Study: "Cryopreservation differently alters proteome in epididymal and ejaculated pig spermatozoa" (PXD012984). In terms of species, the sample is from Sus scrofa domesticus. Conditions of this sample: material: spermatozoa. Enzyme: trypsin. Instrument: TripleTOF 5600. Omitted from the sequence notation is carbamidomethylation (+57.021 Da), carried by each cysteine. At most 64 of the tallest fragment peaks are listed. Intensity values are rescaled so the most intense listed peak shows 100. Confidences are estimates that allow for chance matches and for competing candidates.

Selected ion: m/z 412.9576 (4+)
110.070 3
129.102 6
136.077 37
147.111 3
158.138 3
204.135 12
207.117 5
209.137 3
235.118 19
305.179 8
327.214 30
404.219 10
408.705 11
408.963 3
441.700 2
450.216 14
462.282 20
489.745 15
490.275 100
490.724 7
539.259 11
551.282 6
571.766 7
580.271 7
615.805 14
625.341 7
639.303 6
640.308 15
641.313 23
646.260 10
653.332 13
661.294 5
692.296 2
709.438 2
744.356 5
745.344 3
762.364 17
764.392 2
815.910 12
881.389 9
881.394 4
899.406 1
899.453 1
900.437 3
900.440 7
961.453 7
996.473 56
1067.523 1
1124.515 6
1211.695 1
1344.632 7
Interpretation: RLGYYPHVDENTGK
Conf.: very strong, 99%
Formula: C73H109N21O23; Theoretical neutral mass: 1647.8005 Da; Precursor mass error: +0.5 ppm; Matched intensity: 75%; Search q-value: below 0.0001; Source protein: Hyaluronidase (SPAM1, A0A8D0XRK2); Position in protein: 95-108; Order not shown by the fragments: R1-G3, V8-D9
Matched peaks:
* 110.070 = H immonium
* 129.102 = y1-H2O
* 136.077 = Y immonium
* 147.111 = y1
* 204.135 = y2
* 235.118 = internal PH
* 305.179 = y3
* 327.214 = b3
* 408.705 = prec-NH3++++
* 441.700 = y8-NH3++
* 450.216 = y8++
* 462.282 = a4
* 489.745 = y9-H2O++
* 490.275 = b4
* 551.282 = b9++
* 571.766 = y10-NH3++
* 580.271 = y10++
* 615.805 = b10++
* 625.341 = a5
* 646.260 = y6-NH3
* 653.332 = b5
* 692.296 = internal PHVDEN
* 744.356 = y7-H2O
* 745.344 = y7-NH3
* 762.364 = y7
* 881.394 = y8-H2O
* 899.406 = y8
* 996.473 = y9
* 1344.632 = b11